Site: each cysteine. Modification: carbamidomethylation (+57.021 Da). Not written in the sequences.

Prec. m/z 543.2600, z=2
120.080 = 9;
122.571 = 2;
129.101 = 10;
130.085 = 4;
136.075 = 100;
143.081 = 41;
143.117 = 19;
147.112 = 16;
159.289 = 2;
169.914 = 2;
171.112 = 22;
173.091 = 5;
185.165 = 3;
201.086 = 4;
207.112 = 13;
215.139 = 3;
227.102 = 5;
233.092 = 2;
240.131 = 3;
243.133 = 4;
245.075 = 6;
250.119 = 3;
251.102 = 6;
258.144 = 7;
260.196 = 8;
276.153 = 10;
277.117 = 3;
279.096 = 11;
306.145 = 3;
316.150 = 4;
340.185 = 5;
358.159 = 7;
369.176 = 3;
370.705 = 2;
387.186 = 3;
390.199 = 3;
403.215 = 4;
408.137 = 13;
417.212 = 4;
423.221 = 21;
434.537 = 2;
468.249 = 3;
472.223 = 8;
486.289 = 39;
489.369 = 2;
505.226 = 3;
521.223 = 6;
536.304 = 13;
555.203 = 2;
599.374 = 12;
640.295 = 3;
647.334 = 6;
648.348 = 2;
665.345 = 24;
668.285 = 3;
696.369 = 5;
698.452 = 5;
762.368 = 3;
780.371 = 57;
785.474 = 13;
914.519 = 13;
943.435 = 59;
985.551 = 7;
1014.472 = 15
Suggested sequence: AAYDELFEK - 99%
Calculated monoisotopic mass: 1084.5077 Da
Precursor error: -2.1 ppm
Species: Caenorhabditis elegans
Neutral mass: 1084.505 Da
Order not fixed by the main ion series: none
Peak identities:
136.08 immonium Y
943.44 y7
780.37 y6
143.08 b2
665.35 y5
423.22 y3
147.11 y1
1014.47 y8
408.14 internal YDE
536.30 y4
279.10 internal YD
129.10 y1-18
276.15 y2
120.08 immonium F
472.22 y7^2+
358.16 internal DEL
258.14 y2-18
251.10 internal YD-28
521.22 internal YDEL
245.08 internal DE
647.33 y5-18
130.09 y1-17
243.13 internal EL
277.12 internal FE
390.20 internal ELF
306.15 b3
505.23 internal DELF
215.14 internal EL-28
762.37 y6-18

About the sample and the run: The sample was obtained from Caenorhabditis elegans. Sample conditions: material: embryos; treatment: heat stress (26 °C); extract: GFP-Trap immunoprecipitation. For digestion, trypsin was used. Precursors were fragmented using HCD; instrument: Orbitrap Exploris 480.